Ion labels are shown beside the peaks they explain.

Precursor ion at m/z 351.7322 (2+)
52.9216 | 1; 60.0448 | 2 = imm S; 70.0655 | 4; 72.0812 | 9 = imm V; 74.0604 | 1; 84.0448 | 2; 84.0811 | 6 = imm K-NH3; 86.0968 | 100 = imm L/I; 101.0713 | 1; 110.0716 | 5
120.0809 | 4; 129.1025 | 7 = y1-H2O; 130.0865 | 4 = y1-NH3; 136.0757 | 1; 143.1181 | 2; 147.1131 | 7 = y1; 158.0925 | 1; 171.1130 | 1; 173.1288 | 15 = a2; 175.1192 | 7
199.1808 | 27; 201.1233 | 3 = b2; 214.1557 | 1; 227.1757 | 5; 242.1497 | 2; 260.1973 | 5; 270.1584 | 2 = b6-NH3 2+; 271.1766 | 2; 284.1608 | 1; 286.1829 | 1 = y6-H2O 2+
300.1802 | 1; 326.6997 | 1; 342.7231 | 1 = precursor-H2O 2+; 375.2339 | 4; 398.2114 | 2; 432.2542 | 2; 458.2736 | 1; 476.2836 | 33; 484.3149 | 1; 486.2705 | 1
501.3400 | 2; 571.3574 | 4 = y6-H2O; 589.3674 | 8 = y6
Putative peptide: LSAGKVK
Estimated confidence: 80%
Not ruled out: anything else, probability 20%
Precursor neutral mass: 701.450 Da

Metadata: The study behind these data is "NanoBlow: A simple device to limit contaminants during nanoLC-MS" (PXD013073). The sample under study is from Mus musculus. Experimental condition: material: brain tryptic digest; dose: 100 ng peptide injected. Proteins were digested with trypsin. Acquisition: HCD on Q Exactive.